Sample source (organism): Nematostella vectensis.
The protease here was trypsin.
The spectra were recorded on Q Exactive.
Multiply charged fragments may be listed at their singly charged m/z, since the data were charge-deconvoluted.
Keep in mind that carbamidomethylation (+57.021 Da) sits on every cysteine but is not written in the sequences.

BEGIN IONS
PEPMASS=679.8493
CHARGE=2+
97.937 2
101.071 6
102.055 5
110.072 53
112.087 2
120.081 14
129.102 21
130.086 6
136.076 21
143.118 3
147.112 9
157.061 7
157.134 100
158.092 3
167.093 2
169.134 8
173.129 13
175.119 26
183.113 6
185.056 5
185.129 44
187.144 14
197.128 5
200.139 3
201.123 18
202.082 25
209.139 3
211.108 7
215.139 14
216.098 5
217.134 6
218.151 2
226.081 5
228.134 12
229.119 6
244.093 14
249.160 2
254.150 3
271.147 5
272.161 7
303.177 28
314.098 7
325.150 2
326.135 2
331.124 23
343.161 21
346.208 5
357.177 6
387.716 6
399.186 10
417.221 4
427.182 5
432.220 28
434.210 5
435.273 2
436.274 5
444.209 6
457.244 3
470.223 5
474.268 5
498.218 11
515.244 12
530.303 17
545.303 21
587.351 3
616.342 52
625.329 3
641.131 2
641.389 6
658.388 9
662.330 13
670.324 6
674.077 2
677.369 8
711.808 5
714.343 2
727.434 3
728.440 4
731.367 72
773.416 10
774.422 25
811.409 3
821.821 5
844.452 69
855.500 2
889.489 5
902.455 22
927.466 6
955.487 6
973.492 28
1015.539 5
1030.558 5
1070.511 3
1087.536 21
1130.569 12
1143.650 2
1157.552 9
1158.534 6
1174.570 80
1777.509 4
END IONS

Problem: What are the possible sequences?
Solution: AISNELDALEQR 0.99

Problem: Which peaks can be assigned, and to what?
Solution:
| m/z | ion |
|---|---|
| 101.07 | imm Q |
| 102.06 | imm E |
| 112.09 | imm R-NH3 |
| 157.13 | a2+ |
| 158.09 | y1-NH3+ |
| 173.13 | int(IS-CO) |
| 175.12 | y1+ |
| 183.11 | int(IS-H2O) |
| 185.13 | b2+ |
| 201.12 | int(IS) |
| 202.08 | int(SN) |
| 216.10 | int(NE-CO) |
| 226.08 | int(NE-H2O) |
| 229.12 | int(LD) |
| 244.09 | int(NE) |
| 254.15 | b3-H2O+ |
| 272.16 | b3+ |
| 303.18 | y2+ |
| 331.12 | int(SNE) |
| 357.18 | int(NEL) |
| 432.22 | y3+ |
| 444.21 | int(ISNE) |
| 498.22 | b5-NH3+ |
| 515.24 | b5+ |
| 545.30 | y4+ |
| 616.34 | y5+ |
| 714.34 | y6-NH3+ |
| 731.37 | y6+ |
| 844.45 | y7+ |
| 955.49 | y8-H2O+ |
| 973.49 | y8+ |
| 1070.51 | y9-NH3+ |
| 1087.54 | y9+ |
| 1157.55 | y10-NH3+ |
| 1174.57 | y10+ |

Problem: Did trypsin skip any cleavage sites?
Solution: No.

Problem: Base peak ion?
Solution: m/z 157.134 is due to a2+, that is, the first 2 residues (AI), charge 1+, minus CO.

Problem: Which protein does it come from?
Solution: phosphoenolpyruvate carboxykinase (GTP) (NEMVEDRAFT_v1g166171, A7S417), residues 611 to 622.

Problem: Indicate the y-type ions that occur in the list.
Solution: y1, y2, y3, y4, y5, y6, y7, y8, y9 and y10.